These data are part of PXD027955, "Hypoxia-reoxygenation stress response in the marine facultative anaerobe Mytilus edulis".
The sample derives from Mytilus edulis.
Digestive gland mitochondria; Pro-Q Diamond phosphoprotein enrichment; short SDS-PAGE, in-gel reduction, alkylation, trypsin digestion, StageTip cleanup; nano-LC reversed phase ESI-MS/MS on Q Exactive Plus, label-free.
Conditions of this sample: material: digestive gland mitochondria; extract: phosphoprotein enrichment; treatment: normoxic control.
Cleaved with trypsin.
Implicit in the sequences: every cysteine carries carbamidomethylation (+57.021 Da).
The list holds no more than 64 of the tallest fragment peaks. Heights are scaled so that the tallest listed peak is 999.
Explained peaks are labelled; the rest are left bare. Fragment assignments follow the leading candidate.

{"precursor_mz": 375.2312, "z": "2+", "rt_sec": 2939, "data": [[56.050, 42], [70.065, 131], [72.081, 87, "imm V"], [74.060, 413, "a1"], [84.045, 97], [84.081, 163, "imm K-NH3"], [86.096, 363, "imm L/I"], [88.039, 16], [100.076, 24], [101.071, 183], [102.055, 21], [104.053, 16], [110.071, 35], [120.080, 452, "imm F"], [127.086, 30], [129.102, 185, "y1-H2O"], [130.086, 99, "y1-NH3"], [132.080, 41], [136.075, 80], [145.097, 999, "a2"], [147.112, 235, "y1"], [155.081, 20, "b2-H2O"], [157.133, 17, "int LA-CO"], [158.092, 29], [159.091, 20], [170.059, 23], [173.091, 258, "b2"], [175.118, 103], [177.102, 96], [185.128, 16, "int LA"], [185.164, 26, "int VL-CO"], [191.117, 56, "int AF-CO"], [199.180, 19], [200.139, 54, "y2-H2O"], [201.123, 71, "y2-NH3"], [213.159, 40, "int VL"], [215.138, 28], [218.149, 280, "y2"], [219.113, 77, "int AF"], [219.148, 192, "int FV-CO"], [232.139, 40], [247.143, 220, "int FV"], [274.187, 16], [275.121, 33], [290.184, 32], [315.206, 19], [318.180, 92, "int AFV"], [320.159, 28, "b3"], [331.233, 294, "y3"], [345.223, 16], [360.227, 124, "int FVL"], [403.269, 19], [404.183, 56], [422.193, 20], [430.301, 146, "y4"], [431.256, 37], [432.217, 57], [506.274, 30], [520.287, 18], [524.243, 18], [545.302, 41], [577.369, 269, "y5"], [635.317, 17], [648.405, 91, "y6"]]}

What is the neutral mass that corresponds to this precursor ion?
748.448 Da, from (m/z − 1.00728) × 2.

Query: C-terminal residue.
The residue is lysine (K).

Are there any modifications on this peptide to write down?
No.

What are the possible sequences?
TAFVLAK (high)

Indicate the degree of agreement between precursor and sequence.
Expected m/z 375.2314; deviation -0.6 ppm.

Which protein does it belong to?
1,4-alpha-glucan branching enzyme (MEDL_23370, A0A8S3RKR2), residues 680 to 686.